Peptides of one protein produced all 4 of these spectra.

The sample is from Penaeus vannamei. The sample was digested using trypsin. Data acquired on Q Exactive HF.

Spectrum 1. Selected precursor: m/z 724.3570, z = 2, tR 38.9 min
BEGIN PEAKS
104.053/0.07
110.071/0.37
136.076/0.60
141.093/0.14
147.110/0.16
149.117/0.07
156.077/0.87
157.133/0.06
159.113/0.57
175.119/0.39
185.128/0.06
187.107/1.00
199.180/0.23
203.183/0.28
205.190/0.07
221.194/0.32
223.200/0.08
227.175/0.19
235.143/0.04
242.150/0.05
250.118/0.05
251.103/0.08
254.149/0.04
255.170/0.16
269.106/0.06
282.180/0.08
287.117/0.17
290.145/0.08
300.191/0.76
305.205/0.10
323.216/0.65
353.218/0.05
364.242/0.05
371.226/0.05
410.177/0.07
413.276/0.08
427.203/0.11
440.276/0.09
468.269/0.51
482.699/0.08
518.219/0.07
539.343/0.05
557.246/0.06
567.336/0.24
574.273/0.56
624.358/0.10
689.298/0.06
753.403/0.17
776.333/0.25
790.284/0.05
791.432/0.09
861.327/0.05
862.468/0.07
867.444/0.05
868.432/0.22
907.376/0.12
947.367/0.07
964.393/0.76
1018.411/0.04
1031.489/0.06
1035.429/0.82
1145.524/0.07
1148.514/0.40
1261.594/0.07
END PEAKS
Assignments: {"104.053": "imm M", "110.071": "imm H", "157.133": "int. LA-CO", "159.113": "a2", "175.119": "y1", "185.128": "int. LA", "187.107": "b2", "199.180": "int. IL-CO", "227.175": "int. IL", "242.150": "int. LAG", "282.180": "b3-H2O", "290.145": "y2", "300.191": "b3", "410.177": "y3-NH3", "413.276": "b4", "427.203": "y3", "482.699": "y8^2", "518.219": "y9^2", "557.246": "y4-NH3", "574.273": "y4", "689.298": "y5", "776.333": "y6", "907.376": "y7", "947.367": "y8-NH3", "964.393": "y8", "1018.411": "y9-NH3", "1035.429": "y9", "1148.514": "y10", "1261.594": "y11"}
Peptide call: SVILAGMSDFHDR
Match confidence: firm
Close rivals: none in contention

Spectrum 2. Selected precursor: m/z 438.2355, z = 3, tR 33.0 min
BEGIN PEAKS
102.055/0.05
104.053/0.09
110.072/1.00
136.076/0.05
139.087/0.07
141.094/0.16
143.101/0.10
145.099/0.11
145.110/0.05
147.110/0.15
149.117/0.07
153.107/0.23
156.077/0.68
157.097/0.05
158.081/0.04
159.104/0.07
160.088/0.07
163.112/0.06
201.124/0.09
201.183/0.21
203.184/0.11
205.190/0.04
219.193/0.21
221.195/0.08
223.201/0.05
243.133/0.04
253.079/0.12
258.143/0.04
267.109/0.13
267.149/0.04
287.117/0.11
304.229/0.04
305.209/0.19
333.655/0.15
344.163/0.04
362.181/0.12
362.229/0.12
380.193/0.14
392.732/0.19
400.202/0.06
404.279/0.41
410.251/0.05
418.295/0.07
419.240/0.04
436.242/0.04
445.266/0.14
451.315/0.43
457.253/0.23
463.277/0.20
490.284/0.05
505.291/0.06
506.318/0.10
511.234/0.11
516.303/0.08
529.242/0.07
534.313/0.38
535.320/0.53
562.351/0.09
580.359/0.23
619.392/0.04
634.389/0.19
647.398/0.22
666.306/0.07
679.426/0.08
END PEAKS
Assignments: {"102.055": "imm E", "104.053": "imm M", "110.072": "imm H", "156.077": "y1", "243.133": "int. EL", "267.109": "int. HE", "287.117": "y2", "305.209": "whole tag", "333.655": "y5^2", "362.181": "int. IHE-H2O", "362.229": "b1", "380.193": "int. IHE", "392.732": "b5^2", "400.202": "y3", "445.266": "b2-H2O", "457.253": "b6^2", "463.277": "b2", "506.318": "a3", "511.234": "y4-H2O", "516.303": "b3-H2O", "529.242": "y4", "534.313": "b3", "647.398": "b4", "666.306": "y5"}
Peptide call: [iTRAQ8plex]-GTAIHELMH
Match confidence: firm
Close rivals: none in contention

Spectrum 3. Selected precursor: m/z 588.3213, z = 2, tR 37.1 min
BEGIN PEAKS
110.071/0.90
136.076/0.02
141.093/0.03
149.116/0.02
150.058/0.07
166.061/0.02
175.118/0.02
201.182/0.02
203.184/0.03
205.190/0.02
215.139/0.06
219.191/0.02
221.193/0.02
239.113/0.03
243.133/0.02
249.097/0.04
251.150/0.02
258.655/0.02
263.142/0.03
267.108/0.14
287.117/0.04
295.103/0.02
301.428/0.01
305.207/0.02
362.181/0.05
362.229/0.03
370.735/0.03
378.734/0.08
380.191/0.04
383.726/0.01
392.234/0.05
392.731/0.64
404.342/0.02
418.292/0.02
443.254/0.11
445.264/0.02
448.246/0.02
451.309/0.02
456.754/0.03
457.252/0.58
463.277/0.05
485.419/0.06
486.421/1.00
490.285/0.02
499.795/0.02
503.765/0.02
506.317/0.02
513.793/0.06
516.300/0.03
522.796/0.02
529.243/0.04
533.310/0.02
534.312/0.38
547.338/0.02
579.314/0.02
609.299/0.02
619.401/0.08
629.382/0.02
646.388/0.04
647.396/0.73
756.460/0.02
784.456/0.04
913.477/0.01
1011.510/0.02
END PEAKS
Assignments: {"110.071": "imm H", "150.058": "y1", "215.139": "int. EL-CO", "239.113": "int. HE-CO", "243.133": "int. EL", "249.097": "int. HE-H2O", "251.150": "int. IH", "263.142": "y2", "267.108": "int. HE", "305.207": "whole tag", "362.181": "int. IHE-H2O", "362.229": "b1", "380.191": "int. IHE", "383.726": "b5-H2O^2", "392.731": "b5^2", "445.264": "b2-H2O", "448.246": "b6-H2O^2", "457.252": "b6^2", "463.277": "b2", "506.317": "a3", "513.793": "b7^2", "516.300": "b3-H2O", "529.243": "y4", "534.312": "b3", "579.314": "prec-H2O^2", "619.401": "a4", "629.382": "b4-H2O", "647.396": "b4", "756.460": "a5", "784.456": "b5"}
Peptide call: [iTRAQ8plex]-GTAIHELM
Match confidence: firm
Close rivals: none in contention

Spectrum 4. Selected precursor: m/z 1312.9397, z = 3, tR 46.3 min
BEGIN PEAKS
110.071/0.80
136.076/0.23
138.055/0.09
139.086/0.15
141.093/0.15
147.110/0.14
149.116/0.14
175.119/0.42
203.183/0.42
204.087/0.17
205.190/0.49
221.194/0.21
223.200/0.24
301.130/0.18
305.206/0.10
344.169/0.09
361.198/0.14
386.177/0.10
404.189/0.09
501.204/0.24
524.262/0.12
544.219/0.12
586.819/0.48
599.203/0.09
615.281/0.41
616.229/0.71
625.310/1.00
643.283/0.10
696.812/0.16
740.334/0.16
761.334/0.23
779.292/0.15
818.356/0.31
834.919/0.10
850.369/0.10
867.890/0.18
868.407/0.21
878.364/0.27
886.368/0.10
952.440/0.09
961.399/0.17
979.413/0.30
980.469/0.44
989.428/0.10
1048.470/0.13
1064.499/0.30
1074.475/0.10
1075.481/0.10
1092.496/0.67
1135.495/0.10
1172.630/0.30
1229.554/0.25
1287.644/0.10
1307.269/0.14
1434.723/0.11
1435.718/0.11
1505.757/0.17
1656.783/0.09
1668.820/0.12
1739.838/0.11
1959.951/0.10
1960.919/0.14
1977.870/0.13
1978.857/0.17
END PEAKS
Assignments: {"110.071": "imm H", "136.076": "imm Y", "175.119": "y1", "301.130": "int. HY", "344.169": "y2-NH3", "361.198": "y2", "386.177": "b3", "501.204": "b4", "524.262": "y3", "586.819": "y6^2", "599.203": "b5-NH3", "615.281": "b10^2", "616.229": "b5", "625.310": "y4", "696.812": "b11^2", "740.334": "y5", "761.334": "b12^2", "779.292": "b6", "818.356": "b13^2", "834.919": "y10^2", "850.369": "a7", "867.890": "b14^2", "878.364": "b7", "961.399": "b8-H2O", "979.413": "b8", "980.469": "y13^2", "989.428": "b16^2", "1064.499": "a9", "1074.475": "b9-H2O", "1075.481": "b9-NH3", "1092.496": "b9", "1172.630": "y6", "1229.554": "b10", "1287.644": "y7", "1307.269": "prec-NH3^3", "1434.723": "y8", "1435.718": "y8+i", "1505.757": "y9", "1668.820": "y10", "1959.951": "y13", "1977.870": "b16", "1978.857": "b16+i"}
Peptide call: NDRDDYVTIHYENVQDGYAYAFDK[iTRAQ8plex]DTYWR
Match confidence: firm
Close rivals: none in contention

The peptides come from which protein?
Metalloendopeptidase (C7M84_020532, A0A3R7QAF3).

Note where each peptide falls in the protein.
SVILAGMSDFHDR (87-99), GTAIHELM (147-154), GTAIHELMH (147-155), NDRDDYVTIHYENVQDGYAYAFDKDTYWR (166-194).

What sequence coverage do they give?
20%, that is 51 of 261 residues.